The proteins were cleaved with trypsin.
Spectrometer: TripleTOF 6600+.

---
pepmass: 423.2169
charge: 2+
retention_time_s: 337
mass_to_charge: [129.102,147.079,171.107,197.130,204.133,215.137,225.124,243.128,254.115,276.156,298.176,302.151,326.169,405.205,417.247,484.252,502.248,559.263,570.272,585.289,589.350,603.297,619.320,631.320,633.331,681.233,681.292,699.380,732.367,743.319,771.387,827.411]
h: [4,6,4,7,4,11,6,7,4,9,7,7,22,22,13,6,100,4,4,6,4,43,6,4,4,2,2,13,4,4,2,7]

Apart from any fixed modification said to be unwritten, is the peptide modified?
Negative.

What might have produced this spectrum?
1. ELTPEEK (firm)

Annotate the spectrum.
y2 +EK at 276.156 | y4 +PE at 502.248 | y5 +T at 603.297 | y5^2+ at 302.151 | b5 at 570.272 | y1-H2O at 129.102 | y5-H2O at 585.289 | b2-H2O at 225.124 | b3-H2O at 326.169 | a2 at 215.137

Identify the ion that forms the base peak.
mz=502.248; ion=y4; description=the last 4 residues (PEEK), charge 1+

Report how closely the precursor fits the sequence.
A theoretical m/z of 423.2162 puts the error at +1.7 ppm.